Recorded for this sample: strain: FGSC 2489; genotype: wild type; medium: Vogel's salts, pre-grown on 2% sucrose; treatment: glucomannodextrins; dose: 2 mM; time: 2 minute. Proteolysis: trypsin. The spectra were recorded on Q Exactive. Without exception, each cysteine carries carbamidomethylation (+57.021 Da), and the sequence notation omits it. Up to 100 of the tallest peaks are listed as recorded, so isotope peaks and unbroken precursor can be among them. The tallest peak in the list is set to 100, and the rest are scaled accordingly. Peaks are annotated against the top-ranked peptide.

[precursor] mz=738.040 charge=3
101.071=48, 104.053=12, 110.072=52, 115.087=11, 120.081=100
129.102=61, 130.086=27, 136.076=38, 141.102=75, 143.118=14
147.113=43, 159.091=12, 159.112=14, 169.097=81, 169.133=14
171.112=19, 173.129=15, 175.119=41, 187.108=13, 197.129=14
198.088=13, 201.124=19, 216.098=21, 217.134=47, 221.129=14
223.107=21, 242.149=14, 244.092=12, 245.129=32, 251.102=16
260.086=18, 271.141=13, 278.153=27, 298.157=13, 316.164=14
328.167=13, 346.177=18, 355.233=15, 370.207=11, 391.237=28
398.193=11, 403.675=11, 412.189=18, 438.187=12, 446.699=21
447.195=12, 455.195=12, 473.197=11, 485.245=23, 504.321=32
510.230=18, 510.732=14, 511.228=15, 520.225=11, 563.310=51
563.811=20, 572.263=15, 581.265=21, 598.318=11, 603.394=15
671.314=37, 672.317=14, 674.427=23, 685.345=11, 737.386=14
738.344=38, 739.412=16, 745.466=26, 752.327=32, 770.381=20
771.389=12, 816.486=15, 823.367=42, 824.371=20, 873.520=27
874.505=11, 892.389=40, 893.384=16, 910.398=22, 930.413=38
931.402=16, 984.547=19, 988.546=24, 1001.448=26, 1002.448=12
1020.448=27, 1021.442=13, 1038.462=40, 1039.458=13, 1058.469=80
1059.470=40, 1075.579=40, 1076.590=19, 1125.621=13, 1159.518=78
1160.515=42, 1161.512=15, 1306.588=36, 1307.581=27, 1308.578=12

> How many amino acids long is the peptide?
23 amino acid residues.

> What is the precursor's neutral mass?
It comes to 2211.098 Da, via (m/z − 1.00728) × 3.

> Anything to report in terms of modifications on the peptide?
Nope.

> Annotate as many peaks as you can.
m/z 101.071: imm. Q
m/z 104.053: imm. M
m/z 110.072: imm. H
m/z 129.102: y1-H2O
m/z 130.086: y1-NH3
m/z 147.113: y1
m/z 242.149: internal-AAV
m/z 244.092: internal-DGA
m/z 260.086: b3
m/z 271.141: internal-GAAA
m/z 278.153: y2
m/z 355.233: internal-AAVL
m/z 391.237: y3
m/z 403.675: b9-NH3++
m/z 412.189: b9++
m/z 446.699: b10-H2O++
m/z 447.195: b10-NH3++
m/z 504.321: y4
m/z 510.230: b5
m/z 581.265: b6
m/z 603.394: y5
m/z 674.427: y6
m/z 745.466: y7
m/z 752.327: b8
m/z 816.486: y8
m/z 823.367: b9
m/z 824.371: b9 M+1
m/z 873.520: y9
m/z 892.389: b10-H2O
m/z 910.398: b10
m/z 988.546: y10
m/z 1020.448: b11-H2O
m/z 1038.462: b11
m/z 1039.458: b11 M+1
m/z 1075.579: y11
m/z 1076.590: y11 M+1

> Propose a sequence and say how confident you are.
DGSIHAGNASQVSDGAAAVLLMK
Estimated confidence: 0.99

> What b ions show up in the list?
b3, b5, b6, b8, b9, b10 and b11.

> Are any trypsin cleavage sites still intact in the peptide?
None were missed.

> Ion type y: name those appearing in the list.
y1, y2, y3, y4, y5, y6, y7, y8, y9, y10 and y11.